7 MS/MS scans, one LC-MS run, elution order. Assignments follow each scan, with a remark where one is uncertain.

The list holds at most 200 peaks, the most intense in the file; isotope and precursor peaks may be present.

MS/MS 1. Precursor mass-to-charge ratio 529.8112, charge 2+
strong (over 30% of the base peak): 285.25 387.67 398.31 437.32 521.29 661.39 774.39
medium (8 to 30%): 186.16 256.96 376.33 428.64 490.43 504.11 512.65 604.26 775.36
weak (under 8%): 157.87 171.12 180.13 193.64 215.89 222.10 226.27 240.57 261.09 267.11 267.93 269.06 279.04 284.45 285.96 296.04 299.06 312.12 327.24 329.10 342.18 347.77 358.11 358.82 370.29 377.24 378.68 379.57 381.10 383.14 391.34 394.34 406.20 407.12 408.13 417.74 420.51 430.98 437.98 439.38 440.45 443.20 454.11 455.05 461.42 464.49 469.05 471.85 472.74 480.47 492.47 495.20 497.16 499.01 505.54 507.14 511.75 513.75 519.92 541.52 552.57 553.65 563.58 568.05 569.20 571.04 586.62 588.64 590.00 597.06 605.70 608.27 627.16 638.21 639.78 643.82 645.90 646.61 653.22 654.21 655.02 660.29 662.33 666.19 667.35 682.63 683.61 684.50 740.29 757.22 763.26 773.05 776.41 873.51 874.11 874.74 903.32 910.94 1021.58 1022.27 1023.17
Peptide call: NAVIGNNK(+229.16)
Conf.: secure
Precursor error: -0.4 ppm
Measured neutral mass: 1057.608 Da
What each peak is:
y5 774.39
y4 661.39
b3 285.25
y6^2 or b5-18 437.32
y5^2 387.67
b4 398.31
y1 376.33
a3 256.96
y5 13C 775.36
y2 490.43
b2 186.16
y3 604.26
y6 873.51
a4 370.29
y4 13C 662.33
b3-18 267.11
y1 13C 377.24

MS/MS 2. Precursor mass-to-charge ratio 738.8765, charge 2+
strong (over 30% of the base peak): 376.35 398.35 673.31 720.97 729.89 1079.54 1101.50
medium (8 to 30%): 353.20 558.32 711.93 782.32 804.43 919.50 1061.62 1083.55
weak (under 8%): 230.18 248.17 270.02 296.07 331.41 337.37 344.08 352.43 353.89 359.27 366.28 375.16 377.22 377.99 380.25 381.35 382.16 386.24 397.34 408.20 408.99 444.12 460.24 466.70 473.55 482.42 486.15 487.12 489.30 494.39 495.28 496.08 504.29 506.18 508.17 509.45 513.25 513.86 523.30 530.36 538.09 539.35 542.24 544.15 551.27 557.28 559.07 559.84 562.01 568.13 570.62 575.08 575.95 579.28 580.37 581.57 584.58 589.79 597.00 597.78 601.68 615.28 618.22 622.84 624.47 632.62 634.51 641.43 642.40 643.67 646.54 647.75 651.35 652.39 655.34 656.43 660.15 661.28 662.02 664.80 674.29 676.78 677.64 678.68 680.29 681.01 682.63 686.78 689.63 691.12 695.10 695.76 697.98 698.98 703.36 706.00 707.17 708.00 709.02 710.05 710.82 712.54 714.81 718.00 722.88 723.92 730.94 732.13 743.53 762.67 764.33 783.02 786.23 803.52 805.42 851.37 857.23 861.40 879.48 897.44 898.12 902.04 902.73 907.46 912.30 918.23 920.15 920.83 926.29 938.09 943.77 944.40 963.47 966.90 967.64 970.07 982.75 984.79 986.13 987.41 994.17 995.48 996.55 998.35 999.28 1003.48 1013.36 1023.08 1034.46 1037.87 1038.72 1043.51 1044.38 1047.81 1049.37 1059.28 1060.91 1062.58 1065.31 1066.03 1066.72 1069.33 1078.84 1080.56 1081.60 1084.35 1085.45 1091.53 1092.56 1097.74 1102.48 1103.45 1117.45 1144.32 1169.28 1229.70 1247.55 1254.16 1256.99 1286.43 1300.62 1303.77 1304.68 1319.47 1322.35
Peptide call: none found
Measured neutral mass: 1475.738 Da

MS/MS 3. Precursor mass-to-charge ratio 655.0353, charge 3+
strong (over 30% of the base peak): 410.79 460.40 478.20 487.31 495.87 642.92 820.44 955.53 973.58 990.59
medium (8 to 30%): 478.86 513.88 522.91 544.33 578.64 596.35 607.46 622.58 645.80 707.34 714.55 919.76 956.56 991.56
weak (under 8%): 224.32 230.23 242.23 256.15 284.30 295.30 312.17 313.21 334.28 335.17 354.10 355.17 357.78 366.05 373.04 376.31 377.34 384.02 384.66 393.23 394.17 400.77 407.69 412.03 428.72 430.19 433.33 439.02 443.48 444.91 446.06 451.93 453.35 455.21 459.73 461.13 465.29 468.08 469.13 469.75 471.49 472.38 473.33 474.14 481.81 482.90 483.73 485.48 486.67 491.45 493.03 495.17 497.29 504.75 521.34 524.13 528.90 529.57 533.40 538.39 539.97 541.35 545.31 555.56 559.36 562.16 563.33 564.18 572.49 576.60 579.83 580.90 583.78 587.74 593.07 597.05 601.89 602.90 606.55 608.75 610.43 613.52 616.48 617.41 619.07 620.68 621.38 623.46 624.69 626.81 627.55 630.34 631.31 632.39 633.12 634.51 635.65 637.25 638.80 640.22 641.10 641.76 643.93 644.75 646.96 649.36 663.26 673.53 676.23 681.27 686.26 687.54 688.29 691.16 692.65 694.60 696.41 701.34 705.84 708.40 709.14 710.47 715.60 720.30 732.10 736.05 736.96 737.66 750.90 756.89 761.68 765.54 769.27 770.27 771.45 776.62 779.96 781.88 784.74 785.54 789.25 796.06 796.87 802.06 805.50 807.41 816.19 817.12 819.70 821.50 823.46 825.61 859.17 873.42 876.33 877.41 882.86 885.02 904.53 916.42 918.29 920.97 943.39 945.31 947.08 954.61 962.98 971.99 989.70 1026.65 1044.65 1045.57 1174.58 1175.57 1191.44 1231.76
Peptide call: no confident match
Measured neutral mass: 1962.084 Da

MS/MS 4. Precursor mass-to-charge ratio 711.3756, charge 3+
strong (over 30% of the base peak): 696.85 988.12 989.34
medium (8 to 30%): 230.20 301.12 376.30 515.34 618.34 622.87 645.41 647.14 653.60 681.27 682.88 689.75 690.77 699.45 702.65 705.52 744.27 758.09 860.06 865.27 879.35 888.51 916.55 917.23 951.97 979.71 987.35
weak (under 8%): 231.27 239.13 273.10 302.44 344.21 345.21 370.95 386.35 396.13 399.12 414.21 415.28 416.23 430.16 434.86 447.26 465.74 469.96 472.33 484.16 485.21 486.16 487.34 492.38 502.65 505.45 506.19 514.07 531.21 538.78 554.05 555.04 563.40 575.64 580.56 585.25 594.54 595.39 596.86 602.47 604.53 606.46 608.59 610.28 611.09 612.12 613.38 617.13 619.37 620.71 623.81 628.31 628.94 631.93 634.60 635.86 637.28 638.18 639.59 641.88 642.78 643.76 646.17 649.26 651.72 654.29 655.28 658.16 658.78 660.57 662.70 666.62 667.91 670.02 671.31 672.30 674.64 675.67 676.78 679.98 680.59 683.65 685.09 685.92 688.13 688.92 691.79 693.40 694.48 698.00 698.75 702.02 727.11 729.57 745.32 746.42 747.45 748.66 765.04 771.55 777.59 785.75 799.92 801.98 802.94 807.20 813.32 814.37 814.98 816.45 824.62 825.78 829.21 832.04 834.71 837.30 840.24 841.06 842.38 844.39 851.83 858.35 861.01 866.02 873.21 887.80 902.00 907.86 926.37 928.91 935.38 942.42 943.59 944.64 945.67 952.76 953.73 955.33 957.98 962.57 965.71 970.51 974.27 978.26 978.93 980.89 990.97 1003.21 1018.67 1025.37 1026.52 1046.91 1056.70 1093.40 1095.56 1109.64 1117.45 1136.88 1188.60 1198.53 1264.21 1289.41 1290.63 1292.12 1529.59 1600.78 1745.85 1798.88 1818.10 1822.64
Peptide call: (+229.16)-AIAC(+57.02)VVTAC(+57.02)STELEK(+229.16) with a sodium ion in place of a proton (+21.982 Da); the site is not settled
Conf.: probable
Protein's organism: Mus musculus
Measured neutral mass: 2131.105 Da
What each peak is:
b12^2 758.09
b14^2 879.35
y13^2 860.06
b4 or y9^2 645.41
y3 618.34
y1 376.30
y14^2 916.55
b1 301.12
prec-18^3 705.52
b5 or y11^2 744.27
b10-18^2 622.87
b3 485.21
b2 414.21
a1 273.10
y3 13C 619.37
y7 1117.45
b3 13C 486.16

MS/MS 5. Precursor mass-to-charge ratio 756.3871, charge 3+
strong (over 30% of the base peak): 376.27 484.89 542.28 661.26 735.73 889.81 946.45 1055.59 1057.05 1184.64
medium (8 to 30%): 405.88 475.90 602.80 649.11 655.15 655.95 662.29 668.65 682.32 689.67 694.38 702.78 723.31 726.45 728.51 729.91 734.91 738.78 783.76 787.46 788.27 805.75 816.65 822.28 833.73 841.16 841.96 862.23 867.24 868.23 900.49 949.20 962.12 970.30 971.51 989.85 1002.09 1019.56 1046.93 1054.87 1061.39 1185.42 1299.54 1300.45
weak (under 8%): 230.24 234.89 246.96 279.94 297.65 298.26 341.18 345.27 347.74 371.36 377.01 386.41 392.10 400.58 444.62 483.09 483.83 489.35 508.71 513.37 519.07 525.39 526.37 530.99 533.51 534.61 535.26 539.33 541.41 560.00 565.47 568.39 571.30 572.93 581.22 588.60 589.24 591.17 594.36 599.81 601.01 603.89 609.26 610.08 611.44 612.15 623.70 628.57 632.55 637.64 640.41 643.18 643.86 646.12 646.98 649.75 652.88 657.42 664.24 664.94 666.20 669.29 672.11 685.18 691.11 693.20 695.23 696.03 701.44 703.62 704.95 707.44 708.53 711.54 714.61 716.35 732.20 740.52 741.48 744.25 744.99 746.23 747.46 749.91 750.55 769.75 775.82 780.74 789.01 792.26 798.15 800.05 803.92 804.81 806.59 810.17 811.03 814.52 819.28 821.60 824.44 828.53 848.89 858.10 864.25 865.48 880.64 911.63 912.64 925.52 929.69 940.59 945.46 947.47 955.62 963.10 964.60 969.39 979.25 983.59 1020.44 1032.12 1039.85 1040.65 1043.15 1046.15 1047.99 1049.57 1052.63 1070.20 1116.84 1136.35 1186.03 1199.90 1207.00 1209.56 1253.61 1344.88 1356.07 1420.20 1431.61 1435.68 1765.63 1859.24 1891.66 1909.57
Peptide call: (+229.16)-DYGEFEVDDGTSVLLK(+229.16) + a sodium ion in place of a proton (+21.982 Da) (site open)
Conf.: probable
Measured neutral mass: 2266.139 Da
What each peak is:
y8^2 542.28
b8 1184.64
b15^2 or y7 946.45
y1 376.27
b9^2 661.26
b14^2 or y6 889.81
b12^2 783.76
y12^2 787.46
y10^2 649.11
y15^2 962.12
b6 970.30
b10^2 689.67
b13^2 833.73
b4 694.38
b5 841.16
b1 345.27
y2 489.35
b4 13C 695.23
y4 701.44

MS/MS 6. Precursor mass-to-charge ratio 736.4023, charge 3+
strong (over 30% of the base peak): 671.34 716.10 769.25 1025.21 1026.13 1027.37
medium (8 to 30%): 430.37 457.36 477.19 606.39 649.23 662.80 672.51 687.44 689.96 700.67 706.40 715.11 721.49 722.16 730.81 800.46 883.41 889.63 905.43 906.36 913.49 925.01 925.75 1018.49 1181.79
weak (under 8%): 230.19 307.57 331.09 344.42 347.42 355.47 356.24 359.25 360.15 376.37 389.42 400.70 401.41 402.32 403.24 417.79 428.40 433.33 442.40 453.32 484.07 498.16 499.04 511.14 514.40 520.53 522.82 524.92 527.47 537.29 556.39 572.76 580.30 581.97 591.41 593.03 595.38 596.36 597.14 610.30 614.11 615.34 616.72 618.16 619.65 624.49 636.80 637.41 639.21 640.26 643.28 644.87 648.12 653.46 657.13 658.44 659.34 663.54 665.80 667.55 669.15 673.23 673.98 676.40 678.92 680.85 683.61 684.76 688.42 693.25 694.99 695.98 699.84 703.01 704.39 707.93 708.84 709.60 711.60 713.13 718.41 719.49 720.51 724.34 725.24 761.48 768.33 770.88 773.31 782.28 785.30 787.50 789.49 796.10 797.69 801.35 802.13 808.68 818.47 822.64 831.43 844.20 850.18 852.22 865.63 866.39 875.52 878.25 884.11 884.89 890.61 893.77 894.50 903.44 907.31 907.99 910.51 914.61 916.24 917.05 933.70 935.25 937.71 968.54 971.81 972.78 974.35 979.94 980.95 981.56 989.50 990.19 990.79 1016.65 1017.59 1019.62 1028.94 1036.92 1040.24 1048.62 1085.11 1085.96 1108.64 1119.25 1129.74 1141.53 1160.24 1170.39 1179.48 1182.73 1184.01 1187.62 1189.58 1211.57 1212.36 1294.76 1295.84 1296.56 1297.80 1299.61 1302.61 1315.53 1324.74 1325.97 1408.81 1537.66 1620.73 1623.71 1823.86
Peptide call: unidentified
Measured neutral mass: 2206.185 Da

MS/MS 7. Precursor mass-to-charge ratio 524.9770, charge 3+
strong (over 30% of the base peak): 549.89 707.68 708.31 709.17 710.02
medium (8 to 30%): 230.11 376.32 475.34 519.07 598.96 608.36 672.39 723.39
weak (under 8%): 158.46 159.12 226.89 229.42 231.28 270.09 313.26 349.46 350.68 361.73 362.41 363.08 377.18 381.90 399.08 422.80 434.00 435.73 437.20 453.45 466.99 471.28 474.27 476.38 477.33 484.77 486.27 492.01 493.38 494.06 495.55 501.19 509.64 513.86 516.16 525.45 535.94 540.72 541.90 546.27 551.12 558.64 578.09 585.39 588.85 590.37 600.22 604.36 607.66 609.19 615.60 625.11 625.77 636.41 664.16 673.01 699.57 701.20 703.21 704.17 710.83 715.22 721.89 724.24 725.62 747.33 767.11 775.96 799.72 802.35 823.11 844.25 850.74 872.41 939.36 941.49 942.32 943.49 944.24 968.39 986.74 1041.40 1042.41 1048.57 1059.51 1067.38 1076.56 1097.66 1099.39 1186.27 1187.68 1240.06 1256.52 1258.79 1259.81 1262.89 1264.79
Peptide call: (+229.16)-FVNLFPEVK(+229.16) with a sodium ion in place of a proton (+21.982 Da); the site is not settled
Conf.: probable
Measured neutral mass: 1571.909 Da
What each peak is:
y3-18 608.36
prec-18^3 519.07
y2 475.34
y4 723.39
y1 376.32
y8^2 598.96
y3-18 13C 609.19
y4^2 362.41
y4 13C 724.24
y7 1097.66

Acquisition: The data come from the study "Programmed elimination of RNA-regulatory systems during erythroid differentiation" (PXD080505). Organisms in this study: Homo sapiens and Mus musculus. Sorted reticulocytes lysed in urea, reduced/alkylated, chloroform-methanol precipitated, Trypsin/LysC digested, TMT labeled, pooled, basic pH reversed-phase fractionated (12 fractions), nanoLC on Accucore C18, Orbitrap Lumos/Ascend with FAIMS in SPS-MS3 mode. Protein cleavage by trypsin. Which fragmentation method? CID. Fragment tolerance: 0.5 m/z.